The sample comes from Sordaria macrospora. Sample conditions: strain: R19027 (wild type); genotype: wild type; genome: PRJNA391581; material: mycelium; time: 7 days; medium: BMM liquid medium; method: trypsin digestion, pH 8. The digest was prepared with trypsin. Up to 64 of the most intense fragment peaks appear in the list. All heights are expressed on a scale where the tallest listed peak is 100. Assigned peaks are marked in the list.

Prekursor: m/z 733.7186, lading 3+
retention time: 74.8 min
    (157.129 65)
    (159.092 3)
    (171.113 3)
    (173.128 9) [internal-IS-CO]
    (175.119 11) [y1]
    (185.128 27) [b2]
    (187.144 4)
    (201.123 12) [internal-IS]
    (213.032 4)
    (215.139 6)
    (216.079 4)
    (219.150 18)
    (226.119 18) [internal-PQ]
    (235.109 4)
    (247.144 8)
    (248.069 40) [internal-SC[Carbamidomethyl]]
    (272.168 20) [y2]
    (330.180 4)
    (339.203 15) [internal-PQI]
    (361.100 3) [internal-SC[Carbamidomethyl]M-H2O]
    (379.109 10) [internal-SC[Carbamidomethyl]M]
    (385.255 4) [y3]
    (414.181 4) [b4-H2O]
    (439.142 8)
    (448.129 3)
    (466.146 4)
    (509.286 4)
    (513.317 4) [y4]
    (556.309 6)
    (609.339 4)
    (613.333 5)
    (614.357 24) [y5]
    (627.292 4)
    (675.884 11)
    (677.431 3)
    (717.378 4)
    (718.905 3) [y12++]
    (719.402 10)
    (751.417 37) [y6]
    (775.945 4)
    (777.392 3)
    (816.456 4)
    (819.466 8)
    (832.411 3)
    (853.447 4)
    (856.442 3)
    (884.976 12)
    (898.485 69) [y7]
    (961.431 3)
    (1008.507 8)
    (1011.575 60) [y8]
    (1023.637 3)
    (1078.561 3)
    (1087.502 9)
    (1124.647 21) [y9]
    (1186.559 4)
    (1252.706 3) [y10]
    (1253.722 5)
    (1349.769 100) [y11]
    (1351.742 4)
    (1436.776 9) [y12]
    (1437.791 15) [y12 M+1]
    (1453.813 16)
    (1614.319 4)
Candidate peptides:
1) AISC[Carbamidomethyl]MSLSPQIIFHTQLPR (confidence 0.99)
Modifications: carbamidomethylation on C4 | Molecular formula: C97H159N27O27S2 | Precursor error: -0.0 ppm | Bond coverage: 13 of 18 | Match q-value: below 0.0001 | Species: Sordaria macrospora | Precursor neutral mass: 2198.134 Da